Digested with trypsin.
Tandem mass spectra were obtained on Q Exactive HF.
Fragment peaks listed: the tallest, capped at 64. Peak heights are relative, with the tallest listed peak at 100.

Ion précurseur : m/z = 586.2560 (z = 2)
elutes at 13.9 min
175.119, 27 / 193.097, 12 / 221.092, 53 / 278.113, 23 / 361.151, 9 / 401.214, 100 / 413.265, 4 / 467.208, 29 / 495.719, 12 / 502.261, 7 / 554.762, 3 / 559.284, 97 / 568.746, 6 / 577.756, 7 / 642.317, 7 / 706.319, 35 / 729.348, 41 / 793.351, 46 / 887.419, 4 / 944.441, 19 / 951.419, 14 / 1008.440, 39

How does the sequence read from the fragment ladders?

With a charge of 2+, the precursor at m/z 586.2560 amounts to 1170.497 Da as a neutral molecule.

y-ion series, C-terminus onward, starting at 19.018 (water plus a proton):
y1 175.119: +156.101 = R
y3 401.214: +226.095 = possibly E + P
y4 502.261: +101.047 = T
y5 559.284: +57.023 = G
y6 706.319: +147.035 = M(+15.99)
y7 793.351: +87.032 = S
y9 951.419: +158.068 = possibly A + S, or G + T
y10 1008.440: +57.021 = G
The last y ion falls 163.06 short of MH+, which corresponds to Y

The b-ion series, read from the N-terminus, with a start of 1.007 (one proton):
b2 221.092: +220.085 = possibly G + Y
b3 278.113: +57.021 = G

The complement of y 793.351 lies 101.05 from b 278.113: T

Partial sequence: YGGTSM[+15.9949]GT(226.095 Da)R.

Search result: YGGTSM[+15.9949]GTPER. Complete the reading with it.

PE weighs 226.095, for the gap of 226.095.
Total: 1170.498 Da calculated, 1170.497 Da from the precursor.

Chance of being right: 0.99
What each peak is:
y1	175.119
a2	193.097
b2	221.092
b3	278.113
b4-H2O	361.151
y3	401.214
y9-H2O++	467.208
y10-H2O++	495.719
y4	502.261
y5	559.284
y6-CH4SO	642.317
y6	706.319
y7-CH4SO	729.348
y7	793.351
y9-CH4SO	887.419
y10-CH4SO	944.441
y9	951.419
y10	1008.440